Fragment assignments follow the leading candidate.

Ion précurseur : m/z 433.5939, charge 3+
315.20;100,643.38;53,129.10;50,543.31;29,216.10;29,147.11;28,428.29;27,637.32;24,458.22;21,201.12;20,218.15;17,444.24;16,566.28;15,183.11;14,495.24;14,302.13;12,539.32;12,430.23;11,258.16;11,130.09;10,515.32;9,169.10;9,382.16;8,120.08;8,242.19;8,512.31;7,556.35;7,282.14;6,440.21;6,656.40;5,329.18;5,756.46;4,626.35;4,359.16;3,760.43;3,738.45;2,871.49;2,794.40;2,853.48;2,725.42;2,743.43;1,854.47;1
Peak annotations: 147.11 (y1 +K), 218.15 (y2 +A), 315.20 (y3 +P), 428.29 (y4 +L), 556.35 (y5 +Q), 643.38 (y6 +S), 756.46 (y7 +L), 242.19 (b2 +LK), 444.24 (b4 +SD), 543.31 (b5 +V), 656.40 (b6 +L), 743.43 (b7 +S), 871.49 (b8 +Q), 129.10 (y1-H2O), 130.09 (y1-NH3), 201.12 (y2-NH3), 539.32 (y5-NH3), 626.35 (y6-NH3), 738.45 (y7-H2O), 725.42 (b7-H2O), 853.48 (b8-H2O), 515.32 (a5), 169.10 (internal PA), 216.10 (internal SQ), 302.13 (internal SDV), 329.18 (internal LSQ), 430.23 (internal KSDV)
Hits:
- LKSDVLSQLPAK - 0.99
PTMs: none
Chemical formula: C58H103N15O18
Calculated monoisotopic mass: 1297.7606 Da
Bonds covered: 9 of 11
Source protein: SWI/SNF-related matrix-associated actin-dependent regulator of chromatin subfamily A-like protein 1 (SMARCAL1, Q9NZC9)
Location: 646-657
Precursor neutral mass: 1297.760 Da
Order taken from the database: L1-K2, S3-D4

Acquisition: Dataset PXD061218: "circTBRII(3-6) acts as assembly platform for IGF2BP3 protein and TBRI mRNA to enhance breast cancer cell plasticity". Sample species: Homo sapiens. Sample details: strain: MDA-MB-231; material: cell lysate; extract: RNA pull-down with biotinylated antisense probe, on-bead tryptic digest. Protease used: trypsin. Instrument used: Orbitrap Exploris 480. Fragmentation used: HCD.